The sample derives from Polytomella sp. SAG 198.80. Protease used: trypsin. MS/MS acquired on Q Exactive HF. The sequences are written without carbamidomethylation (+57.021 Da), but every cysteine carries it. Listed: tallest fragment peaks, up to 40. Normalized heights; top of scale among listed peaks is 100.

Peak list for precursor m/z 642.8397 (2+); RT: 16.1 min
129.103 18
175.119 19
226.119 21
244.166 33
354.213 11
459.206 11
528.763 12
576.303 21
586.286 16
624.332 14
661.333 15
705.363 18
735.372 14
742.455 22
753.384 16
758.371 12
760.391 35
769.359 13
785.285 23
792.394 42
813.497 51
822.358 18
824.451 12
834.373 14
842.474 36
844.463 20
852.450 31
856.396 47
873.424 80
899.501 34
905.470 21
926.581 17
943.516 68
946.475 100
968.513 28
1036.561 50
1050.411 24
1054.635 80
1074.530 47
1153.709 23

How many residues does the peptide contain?
Residue count: 10.

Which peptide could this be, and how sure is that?
LPQWVENDRK (confidence 0.99)

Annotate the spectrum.
y5 = 661.333, y6 +V = 760.391, y7 +W = 946.475, y8 +Q = 1074.530, y9²⁺ +P = 586.286, b6 = 753.384, y1-H2O = 129.103, y8-H2O²⁺ = 528.763, b6-H2O = 735.372

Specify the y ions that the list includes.
y5, y6, y7, y8 and y9.